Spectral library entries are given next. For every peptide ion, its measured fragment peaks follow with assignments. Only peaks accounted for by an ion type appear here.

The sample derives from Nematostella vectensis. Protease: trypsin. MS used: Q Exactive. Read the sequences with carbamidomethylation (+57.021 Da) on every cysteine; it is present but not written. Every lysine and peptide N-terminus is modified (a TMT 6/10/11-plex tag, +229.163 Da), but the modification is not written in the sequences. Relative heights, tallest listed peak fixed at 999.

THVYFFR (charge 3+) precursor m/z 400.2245
110.07 333 H immonium
112.09 32 R-NH3 immonium
120.08 253 F immonium
136.08 444 Y immonium
157.11 13 y(1)-H2O
158.09 98 y(1)-NH3
175.12 313 y(1)
230.17 116 tag ion
263.14 47 internal-VY
267.15 100 internal-FF-CO
283.14 125 internal-YF-CO
295.14 40 internal-FF
303.22 77 a(1)
305.16 206 y(2)-NH3
311.14 71 internal-YF
322.19 123 y(2)
331.22 356 b(1)
440.28 999 a(2)
450.26 105 b(2)-H2O
452.23 66 y(3)-NH3
468.27 975 b(2)
469.25 296 y(3)
539.35 72 a(3)
567.34 104 b(3)
615.29 43 y(4)-NH3
632.32 590 y(4)
702.41 12 a(4)
730.41 21 b(4)
731.38 94 y(5)
Probability: 99%